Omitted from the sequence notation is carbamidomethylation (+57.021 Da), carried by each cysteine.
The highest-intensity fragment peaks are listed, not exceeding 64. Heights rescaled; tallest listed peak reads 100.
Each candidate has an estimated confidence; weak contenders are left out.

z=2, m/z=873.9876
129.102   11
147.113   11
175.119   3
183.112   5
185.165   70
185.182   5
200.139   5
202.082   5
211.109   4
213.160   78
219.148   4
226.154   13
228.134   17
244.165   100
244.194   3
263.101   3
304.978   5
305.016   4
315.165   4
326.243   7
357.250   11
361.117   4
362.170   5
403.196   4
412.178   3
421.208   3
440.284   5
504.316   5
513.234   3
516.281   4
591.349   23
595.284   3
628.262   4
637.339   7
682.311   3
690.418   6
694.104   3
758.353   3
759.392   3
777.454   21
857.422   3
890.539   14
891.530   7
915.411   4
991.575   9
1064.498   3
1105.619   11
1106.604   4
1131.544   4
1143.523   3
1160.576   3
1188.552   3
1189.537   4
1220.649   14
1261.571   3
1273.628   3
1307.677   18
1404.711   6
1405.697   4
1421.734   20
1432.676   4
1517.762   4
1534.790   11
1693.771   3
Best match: LVLNSDNTLSVSFIPK [0.99]
Modified residues: none | Elemental formula: C79H131N19O25 | Calculated monoisotopic mass: 1745.9564 Da | Error: +2.5 ppm | Backbone bonds with an ion: 14 of 15 | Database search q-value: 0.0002
Annotated peaks: y1-H2O = 129.102, y1 = 147.113, a2 = 185.165, internal LN-CO = 200.139, internal NS = 202.082, b2 = 213.160, y2-H2O = 226.154, internal LN = 228.134, y2 = 244.165, internal LNS = 315.165, b3 = 326.243, y3 = 357.250, internal SVSF = 421.208, b4 = 440.284, y4 = 504.316, y5 = 591.349, y6 = 690.418, y14-NH3^2+ = 759.392, y7 = 777.454, b8 = 857.422, y8 = 890.539, y9 = 991.575, y10 = 1105.619, y11 = 1220.649, y12 = 1307.677, y13-NH3 = 1404.711, y13 = 1421.734, y14-NH3 = 1517.762, y14 = 1534.790

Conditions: Peptides were produced with trypsin as the protease. The instrument in this experiment was Q Exactive HF-X; ions were fragmented by HCD.